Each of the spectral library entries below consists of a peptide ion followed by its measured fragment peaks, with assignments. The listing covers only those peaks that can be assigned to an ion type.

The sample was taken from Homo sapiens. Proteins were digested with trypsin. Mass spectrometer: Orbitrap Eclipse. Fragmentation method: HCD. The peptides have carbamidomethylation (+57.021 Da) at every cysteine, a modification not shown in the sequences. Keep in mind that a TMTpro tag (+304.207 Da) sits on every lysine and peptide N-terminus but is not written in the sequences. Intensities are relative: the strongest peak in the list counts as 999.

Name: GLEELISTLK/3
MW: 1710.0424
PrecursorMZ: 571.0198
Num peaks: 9
305.213 70 cleaved tag
451.319 658 y1
475.319 169 b2
564.402 274 y2
604.360 166 b3
665.450 70 y3
733.403 999 b4
752.481 253 y4
846.486 686 b5
Est. probability: 0.99

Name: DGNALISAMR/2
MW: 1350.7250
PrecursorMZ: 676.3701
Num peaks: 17
175.118 350 y1
289.132 93 y2-NH3
305.214 107 cleaved tag
377.197 79 y3
392.246 186 a1
420.241 91 b1
447.201 93 y4-NH3
464.228 120 y4
577.311 79 y5
591.304 130 b3
662.342 329 b4
747.429 62 a5
761.433 53 y7
775.425 349 b5
858.444 71 y8-NH3
888.510 63 b6
932.495 999 y9
Est. probability: 0.99